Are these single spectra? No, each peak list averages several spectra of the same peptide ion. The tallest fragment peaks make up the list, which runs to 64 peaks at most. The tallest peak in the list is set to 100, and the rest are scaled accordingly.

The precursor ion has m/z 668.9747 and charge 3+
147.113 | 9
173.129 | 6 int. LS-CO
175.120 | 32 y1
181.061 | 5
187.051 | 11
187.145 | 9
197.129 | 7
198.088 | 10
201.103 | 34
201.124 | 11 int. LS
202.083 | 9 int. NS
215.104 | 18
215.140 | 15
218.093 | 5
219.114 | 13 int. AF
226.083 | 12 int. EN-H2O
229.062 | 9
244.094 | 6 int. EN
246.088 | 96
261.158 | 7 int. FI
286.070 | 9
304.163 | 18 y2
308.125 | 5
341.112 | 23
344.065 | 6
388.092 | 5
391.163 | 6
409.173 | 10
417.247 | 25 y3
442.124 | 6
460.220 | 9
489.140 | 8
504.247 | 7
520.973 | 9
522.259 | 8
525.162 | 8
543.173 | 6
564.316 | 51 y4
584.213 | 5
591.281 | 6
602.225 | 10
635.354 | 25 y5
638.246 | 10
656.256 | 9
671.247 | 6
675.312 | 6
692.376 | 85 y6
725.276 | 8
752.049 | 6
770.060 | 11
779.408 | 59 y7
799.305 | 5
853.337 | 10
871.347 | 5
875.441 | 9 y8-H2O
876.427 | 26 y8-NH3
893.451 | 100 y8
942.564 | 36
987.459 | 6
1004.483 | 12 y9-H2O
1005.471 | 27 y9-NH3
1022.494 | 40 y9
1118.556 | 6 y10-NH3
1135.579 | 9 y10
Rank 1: MTQT(ph)LSQLENSGAFIER (confidence 40%); alternatively MT(ph)QTLSQLENSGAFIER (confidence 30%); alternatively MTQTLS(ph)QLENSGAFIER (confidence 25%)
Same sequence; the site is what is uncertain.
From protein: Glycine dehydrogenase (decarboxylating) (gcvP, P33195)

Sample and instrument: Species of origin: Escherichia coli. Fragment ions were generated by HCD.